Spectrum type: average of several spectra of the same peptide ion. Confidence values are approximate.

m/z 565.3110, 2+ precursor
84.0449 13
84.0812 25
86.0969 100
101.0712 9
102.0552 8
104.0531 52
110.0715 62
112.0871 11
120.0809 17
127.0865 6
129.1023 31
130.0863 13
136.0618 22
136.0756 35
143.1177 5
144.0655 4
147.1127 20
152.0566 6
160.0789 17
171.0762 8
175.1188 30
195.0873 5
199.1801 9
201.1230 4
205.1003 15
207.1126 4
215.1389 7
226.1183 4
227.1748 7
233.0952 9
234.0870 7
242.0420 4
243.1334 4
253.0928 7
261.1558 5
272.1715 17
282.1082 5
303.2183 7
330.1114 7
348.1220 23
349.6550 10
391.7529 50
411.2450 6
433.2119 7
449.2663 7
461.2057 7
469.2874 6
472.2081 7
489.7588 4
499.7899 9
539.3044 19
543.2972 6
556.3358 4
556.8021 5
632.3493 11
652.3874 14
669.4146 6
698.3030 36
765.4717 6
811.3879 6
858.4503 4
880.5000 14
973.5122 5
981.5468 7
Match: MTDLIQRPR (secure)
Chemical formula: C47H84N16O14S | Backbone bonds with an ion: 7 of 8 | Order not fixed by the main ion series: Q6-R7
Assigned peaks: 175.1188: y1+, 272.1715: y2+, 556.3358: y4+, 669.4146: y5+, 391.7529: y6++, 449.2663: y7++, 499.7899: y8++, 233.0952: b2+, 348.1220: b3+, 461.2057: b4+, 858.4503: b7+, 411.2450: y3-NH3+, 539.3044: y4-NH3+, 652.3874: y5-NH3+, 765.4717: y6-NH3+, 880.5000: y7-NH3+, 981.5468: y8-NH3+, 330.1114: b3-H2O+, 205.1003: a2+, 433.2119: a4+, 556.8021: precursor-NH3++, 199.1801: internal LI-CO, 227.1748: internal LI, 84.0449: Imm-Q-NH3, 86.0969: Imm-L/I, 101.0712: Imm-Q, 104.0531: Imm-M, 112.0871: Imm-R-NH3

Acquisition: Source species: Escherichia coli. The experiment used HCD for fragmentation.